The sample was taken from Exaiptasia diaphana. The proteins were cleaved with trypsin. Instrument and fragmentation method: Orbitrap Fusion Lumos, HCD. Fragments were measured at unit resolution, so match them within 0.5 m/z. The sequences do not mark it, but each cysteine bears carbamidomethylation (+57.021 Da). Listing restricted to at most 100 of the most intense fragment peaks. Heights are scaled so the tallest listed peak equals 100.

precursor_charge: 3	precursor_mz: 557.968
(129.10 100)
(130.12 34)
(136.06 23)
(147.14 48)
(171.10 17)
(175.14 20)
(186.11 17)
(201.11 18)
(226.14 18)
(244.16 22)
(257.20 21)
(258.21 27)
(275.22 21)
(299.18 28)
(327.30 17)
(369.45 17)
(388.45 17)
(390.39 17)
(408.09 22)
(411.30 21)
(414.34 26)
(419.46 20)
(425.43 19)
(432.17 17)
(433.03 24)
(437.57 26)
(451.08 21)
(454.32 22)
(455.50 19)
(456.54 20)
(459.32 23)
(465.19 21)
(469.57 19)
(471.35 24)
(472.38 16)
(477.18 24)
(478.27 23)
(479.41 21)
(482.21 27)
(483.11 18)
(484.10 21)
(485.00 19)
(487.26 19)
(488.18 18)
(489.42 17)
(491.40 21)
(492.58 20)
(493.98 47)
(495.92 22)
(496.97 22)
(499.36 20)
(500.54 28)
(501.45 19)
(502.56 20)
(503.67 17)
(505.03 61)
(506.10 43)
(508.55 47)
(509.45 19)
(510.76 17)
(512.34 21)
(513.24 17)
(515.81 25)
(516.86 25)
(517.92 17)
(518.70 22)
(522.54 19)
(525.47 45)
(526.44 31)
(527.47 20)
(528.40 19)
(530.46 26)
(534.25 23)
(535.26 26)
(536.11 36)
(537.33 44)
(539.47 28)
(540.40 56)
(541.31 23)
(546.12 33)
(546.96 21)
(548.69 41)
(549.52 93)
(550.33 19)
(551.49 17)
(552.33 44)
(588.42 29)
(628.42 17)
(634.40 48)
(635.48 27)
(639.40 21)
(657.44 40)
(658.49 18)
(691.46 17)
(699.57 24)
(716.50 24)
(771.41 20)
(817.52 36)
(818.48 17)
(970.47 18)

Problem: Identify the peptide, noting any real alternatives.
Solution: KKAEEAPTTQEAIQK
Assignment confidence: 99%

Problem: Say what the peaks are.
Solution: 147.14 y1 +K; 275.22 y2 +Q; 388.45 y3 +I; 459.32 y4 +A; 588.42 y5 +E; 716.50 y6 +Q; 817.52 y7 +T; 508.55 y9 2+ +PT; 657.44 b6; 639.40 b6-H2O; 129.10 y1-H2O or b2 2+; 257.20 b2 or y2-H2O; 552.33 p-H2O 3+; 658.49 b6 isotope; 818.48 y7 isotope

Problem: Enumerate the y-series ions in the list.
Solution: y1, y2, y3, y4, y5, y6, y7 and y9.

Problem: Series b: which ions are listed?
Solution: b6.

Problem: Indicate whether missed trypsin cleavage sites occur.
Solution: Missed after K1 and K2; count 2.